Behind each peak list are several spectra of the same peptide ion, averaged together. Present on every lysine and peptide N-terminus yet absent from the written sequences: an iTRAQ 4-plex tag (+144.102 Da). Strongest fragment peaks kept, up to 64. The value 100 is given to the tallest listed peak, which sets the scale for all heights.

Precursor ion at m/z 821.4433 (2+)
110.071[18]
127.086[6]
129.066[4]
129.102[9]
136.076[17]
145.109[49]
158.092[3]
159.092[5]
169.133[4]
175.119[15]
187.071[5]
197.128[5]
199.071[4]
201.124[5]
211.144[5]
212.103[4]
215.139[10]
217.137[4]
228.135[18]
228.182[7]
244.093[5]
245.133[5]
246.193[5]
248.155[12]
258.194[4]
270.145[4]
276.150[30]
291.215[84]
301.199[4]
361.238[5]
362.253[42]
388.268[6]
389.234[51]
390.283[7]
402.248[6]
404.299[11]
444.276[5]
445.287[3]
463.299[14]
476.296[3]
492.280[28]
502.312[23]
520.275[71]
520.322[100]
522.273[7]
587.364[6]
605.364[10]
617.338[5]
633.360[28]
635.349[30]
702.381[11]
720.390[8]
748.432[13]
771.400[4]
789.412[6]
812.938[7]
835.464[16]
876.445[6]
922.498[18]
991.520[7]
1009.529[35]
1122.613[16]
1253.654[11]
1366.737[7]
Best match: MLMLSSSLDGTAK
Confidence in the match: very high, 99%
PTMs: only the fixed ones; Formula: C64[13C]6H124N16[15N]2O22S2; Intensity explained: 78%; Order not fixed by the main ion series: none
Ion assignments: intact tag at 145.109, int LS at 201.124, int LM-CO at 217.137, int LM at 245.133, a1 at 248.155, b1 at 276.150, y1 at 291.215, a2 at 361.238, y2 at 362.253, b2 at 389.234, y3-H2O at 445.287, y3 at 463.299, a3 at 492.280, y4-H2O at 502.312, b3 at 520.275, y4 at 520.322, a4 at 605.364, y5-H2O at 617.338, b4 at 633.360, y5 at 635.349, b5-H2O at 702.381, b5 at 720.390, y6 at 748.432, b6-H2O at 789.412, p-NH3^2 at 812.938, y7 at 835.464, b7-H2O at 876.445, y8 at 922.498, y9-H2O at 991.520, y9 at 1009.529, y10 at 1122.613, y11 at 1253.654, y12 at 1366.737

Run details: This sample is of Plasmodium falciparum origin. These are HCD spectra.